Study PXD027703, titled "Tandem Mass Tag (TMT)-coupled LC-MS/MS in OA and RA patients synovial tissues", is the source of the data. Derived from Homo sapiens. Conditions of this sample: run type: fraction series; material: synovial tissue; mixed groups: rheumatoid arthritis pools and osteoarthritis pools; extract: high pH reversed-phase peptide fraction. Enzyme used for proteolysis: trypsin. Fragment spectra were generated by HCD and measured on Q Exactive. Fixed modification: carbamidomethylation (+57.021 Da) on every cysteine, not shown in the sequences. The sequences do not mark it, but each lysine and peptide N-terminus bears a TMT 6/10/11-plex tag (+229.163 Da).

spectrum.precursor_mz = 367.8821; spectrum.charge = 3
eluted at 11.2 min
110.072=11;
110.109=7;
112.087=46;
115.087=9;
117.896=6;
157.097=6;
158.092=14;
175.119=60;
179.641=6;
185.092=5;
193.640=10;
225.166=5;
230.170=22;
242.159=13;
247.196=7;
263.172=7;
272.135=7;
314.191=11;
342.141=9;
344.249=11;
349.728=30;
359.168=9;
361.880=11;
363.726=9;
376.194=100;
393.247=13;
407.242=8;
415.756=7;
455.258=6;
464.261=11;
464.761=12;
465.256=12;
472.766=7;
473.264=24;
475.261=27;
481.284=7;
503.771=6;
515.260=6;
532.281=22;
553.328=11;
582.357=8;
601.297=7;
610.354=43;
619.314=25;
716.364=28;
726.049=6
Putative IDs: {"RPSGVSNR": "99%"}
Theoretical neutral mass: 1100.6253 Da | Precursor error: -0.8 ppm | Explained intensity: 71% | Bonds covered: 7 of 7 | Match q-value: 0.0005 | Precursor neutral mass: 1100.624 Da | Order not shown by the fragments: none
Fragment assignments: 376.19 = y3, 175.12 = y1, 112.09 = immonium R-17, 610.35 = b4-17, 716.36 = y7, 475.26 = y4, 619.31 = y6, 532.28 = y5, 230.17 = intact tag, 158.09 = y1-17, 464.76 = b7^2 M+1, 361.88 = p-18^3, 553.33 = b3-17, 464.26 = b7^2, 314.19 = b4^2, 193.64 = b1^2, 359.17 = y3-17, 363.73 = b5^2, 407.24 = b6^2, 272.14 = y2-17, 601.30 = y6-18, 455.26 = b7-18^2, 515.26 = y5-17, 157.10 = internal-GV, 185.09 = internal-PS